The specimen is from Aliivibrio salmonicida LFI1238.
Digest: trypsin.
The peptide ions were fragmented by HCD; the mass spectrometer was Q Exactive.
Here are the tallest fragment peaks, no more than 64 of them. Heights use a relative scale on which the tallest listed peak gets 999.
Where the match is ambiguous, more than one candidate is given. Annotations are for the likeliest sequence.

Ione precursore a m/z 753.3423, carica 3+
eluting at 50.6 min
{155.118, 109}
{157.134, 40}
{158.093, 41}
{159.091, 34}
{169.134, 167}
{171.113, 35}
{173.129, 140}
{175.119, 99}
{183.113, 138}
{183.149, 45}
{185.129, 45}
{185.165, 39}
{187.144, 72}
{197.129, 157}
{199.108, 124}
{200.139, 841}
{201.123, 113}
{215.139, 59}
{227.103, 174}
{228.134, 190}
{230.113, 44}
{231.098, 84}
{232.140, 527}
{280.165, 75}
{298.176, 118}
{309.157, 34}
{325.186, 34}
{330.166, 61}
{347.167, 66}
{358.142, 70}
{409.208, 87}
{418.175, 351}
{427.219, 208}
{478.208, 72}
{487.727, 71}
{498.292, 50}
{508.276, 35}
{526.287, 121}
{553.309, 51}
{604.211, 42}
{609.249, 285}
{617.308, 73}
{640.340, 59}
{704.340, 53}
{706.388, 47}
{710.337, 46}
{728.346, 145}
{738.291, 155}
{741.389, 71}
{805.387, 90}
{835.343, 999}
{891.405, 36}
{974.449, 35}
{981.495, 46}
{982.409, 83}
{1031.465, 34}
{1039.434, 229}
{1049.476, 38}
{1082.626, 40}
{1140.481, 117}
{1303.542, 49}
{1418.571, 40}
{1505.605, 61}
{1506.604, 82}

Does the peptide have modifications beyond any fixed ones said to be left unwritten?
No modifications to list.

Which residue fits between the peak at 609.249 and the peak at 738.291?
The difference is 129.042, which corresponds to glutamate (E), residue mass 129.043.

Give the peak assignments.
175.119: y1+ +R, 232.140: y2+ +G, 347.167: y3+ +D, 478.208: y4+ +M, 609.249: y5+ +M, 738.291: y6+ +E, 835.343: y7+ +P, 418.175: y7++, 982.409: y8+ +F, 1039.434: y9+ +G, 1140.481: y10+ +T, 1303.542: y11+ +Y, 1418.571: y12+ +D, 1505.605: y13+ +S, 228.134: b2+ +NI, 325.186: b3+ +P, 158.093: y1-NH3+, 508.276: b5-NH3+, 200.139: a2+, 169.134: int PV-CO, 173.129: int VT-CO, 183.113: int VT-H2O, 197.129: int PV, 199.108: int PE-CO, 201.123: int VT, 227.103: int PE, 231.098: int TE, 280.165: int PVT-H2O, 298.176: int PVT, 330.166: int VTE, 358.142: int PEM, 427.219: int PVTE, 526.287: int PVTEV, 604.211: int PEMMD, 1506.604: y13+ isotope

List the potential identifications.
NIPVTEVSDYTGFPEMMDGR, near certain

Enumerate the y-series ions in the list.
y1, y2, y3, y4, y5, y6, y7, y8, y9, y10, y11, y12 and y13.